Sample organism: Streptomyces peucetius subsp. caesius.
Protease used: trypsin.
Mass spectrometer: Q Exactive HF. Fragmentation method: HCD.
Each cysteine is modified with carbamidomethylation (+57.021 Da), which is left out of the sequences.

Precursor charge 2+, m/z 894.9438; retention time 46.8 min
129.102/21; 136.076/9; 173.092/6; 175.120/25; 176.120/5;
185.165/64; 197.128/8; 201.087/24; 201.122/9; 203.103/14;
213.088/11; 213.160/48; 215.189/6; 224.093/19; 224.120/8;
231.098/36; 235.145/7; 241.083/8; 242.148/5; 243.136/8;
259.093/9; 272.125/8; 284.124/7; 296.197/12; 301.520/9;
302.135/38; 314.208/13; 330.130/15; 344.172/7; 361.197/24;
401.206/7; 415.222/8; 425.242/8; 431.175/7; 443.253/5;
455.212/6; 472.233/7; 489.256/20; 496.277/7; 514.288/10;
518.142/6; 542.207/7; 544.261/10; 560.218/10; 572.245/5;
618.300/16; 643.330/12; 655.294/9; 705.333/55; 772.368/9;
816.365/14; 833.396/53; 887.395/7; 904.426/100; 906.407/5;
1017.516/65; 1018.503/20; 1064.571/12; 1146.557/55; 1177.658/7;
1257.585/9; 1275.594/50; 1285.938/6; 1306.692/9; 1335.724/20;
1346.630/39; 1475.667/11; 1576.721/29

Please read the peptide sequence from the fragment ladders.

The precursor has m/z 894.9438 and charge 2+, which gives a neutral mass of 1787.873 Da.

Start at 19.018 (water plus a proton) and follow the y series from the C-terminus:
y1 175.120: +156.102 = R
y2 361.197: +186.077 = W
y3 489.256: +128.059 = Q
y4 618.300: +129.044 = E
y5 705.333: +87.033 = S
y6 833.396: +128.063 = Q
y7 904.426: +71.030 = A
y8 1017.516: +113.090 = L/I
y9 1146.557: +129.041 = E
y10 1275.594: +129.037 = E
y11 1346.630: +71.036 = A
y12 1475.667: +129.037 = E
y13 1576.721: +101.054 = T
Difference between MH+ and the last y ion: 212.16 = possibly L/I + V

The b ladder begins at 1.007 (a proton) and is read from the N-terminus:
b2 213.160: +212.153 = possibly L/I + V
b3 314.208: +101.048 = T
b4 443.253: +129.045 = E
b5 514.288: +71.035 = A
b6 643.330: +129.042 = E
b7 772.368: +129.038 = E

Partial sequence: [gap 212.153]TEAEELAQSEQWR. Mass does not tell L from I, so L stands for either.

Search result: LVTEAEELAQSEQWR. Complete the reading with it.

212.153: LV, 212.152 by calculation
Its calculated mass is 1787.869 Da, and the precursor gives 1787.873.

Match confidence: 99%
Fragment assignments: y7 (904.43), y8 (1017.52), a2 (185.17), y5 (705.33), y9 (1146.56), y6 (833.40), y10 (1275.59), b2 (213.16), y11 (1346.63), int TEA (302.14), int TE (231.10), y13 (1576.72), y1 (175.12), int EA (201.09), y2 (361.20), y3 (489.26), y4 (618.30), int EAE (330.13), int TE-CO (203.10), y6-NH3 (816.37), b3 (314.21), b3-H2O (296.20), b6 (643.33), int TE-H2O (213.09), y12 (1475.67), b5 (514.29), int VT (201.12), y10-H2O (1257.59), int EE (259.09), b7 (772.37), int EE-H2O (241.08), int EL (243.14), b4-H2O (425.24), y7-NH3 (887.40), int TEAE (431.18), y3-NH3 (472.23), y2-NH3 (344.17), int VTEA (401.21), b5-H2O (496.28), int TEA-H2O (284.12), int EA-CO (173.09), b4 (443.25)